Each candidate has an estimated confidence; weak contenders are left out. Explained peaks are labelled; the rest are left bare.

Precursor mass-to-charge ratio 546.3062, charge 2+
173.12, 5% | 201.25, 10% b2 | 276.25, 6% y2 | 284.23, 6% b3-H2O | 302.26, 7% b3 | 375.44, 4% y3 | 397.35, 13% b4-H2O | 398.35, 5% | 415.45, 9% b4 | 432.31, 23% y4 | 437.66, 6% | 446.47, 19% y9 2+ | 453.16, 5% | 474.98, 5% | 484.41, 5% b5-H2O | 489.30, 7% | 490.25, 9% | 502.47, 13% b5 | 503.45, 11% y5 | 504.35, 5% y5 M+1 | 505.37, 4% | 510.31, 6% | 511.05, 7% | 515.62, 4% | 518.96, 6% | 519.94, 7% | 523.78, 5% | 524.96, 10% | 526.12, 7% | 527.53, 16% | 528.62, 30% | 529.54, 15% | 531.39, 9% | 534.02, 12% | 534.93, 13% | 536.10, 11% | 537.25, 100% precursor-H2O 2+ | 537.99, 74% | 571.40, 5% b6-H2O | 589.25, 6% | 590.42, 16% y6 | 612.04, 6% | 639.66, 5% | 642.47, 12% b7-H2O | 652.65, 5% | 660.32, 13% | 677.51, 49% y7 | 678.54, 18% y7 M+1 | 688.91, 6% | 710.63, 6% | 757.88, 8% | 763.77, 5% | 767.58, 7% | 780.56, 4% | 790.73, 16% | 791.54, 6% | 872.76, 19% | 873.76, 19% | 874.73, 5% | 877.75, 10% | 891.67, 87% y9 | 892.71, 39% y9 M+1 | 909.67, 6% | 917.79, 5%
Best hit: TVTISSAGVTR, probability 0.99
Molecular formula: C45H82N14O17
Calculated mass: 1090.5982 Da
Share of listed intensity explained: 51%
Cleavages seen: 8 of 10
Protein's organism: Selaginella moellendorffii
Precursor neutral mass: 1090.598 Da
Stretches of unproven order: T1-V2, T10-R11

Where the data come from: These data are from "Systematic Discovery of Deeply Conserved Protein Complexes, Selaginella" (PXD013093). The sample derives from Selaginella moellendorffii. Enzyme used for proteolysis: trypsin. The mass spectrometer used for acquisition was Orbitrap Fusion Lumos. Fragment tolerance: 0.5 m/z.